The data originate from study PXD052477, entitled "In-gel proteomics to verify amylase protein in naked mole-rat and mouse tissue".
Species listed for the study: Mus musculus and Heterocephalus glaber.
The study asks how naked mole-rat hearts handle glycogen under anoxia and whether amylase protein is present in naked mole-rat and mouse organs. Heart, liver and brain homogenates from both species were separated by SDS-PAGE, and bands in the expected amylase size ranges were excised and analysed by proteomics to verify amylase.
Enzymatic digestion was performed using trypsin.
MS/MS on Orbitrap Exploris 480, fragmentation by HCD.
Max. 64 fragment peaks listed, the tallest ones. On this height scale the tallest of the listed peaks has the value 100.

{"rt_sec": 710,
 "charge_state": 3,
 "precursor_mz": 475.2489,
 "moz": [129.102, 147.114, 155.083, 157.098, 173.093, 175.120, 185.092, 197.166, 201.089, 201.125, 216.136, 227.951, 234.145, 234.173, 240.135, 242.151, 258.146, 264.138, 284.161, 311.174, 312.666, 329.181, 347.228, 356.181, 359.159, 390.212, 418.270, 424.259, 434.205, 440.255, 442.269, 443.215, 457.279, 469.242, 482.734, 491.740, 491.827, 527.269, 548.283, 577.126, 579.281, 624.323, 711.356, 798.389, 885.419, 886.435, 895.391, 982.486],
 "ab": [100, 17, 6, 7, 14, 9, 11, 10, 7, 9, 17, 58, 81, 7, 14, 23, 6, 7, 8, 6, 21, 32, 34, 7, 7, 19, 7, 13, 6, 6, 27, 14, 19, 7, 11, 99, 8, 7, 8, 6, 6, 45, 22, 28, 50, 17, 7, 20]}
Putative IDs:
1. AEKLPSSSPHTNR [very strong, 99%]
Modifications: none | Chemical formula: C59H98N20O21 | Monoisotopic mass: 1422.7215 Da | Intensity explained: 54% | Bonds covered: 10 of 12 | Neutral mass: 1422.725 Da
Assigned peaks:
y1: 175.120
y3: 390.212
y4: 527.269
y4++: 264.138
y5: 624.323
y5++: 312.666
y6: 711.356
y6++: 356.181
y7: 798.389
y8: 885.419
y8++: 443.215
y9: 982.486
y9++: 491.740
y10++: 548.283
b2: 201.089
b3: 329.181
b4: 442.269
y8-H2O++: 434.205
y9-H2O++: 482.734
b3-H2O: 311.174
b4-H2O: 424.259
a2: 173.093
parent-H2O+++: 469.242
int. PS-CO: 157.098
int. PS: 185.092
int. EK-H2O: 240.135
int. EK: 258.146
int. PSSS: 359.159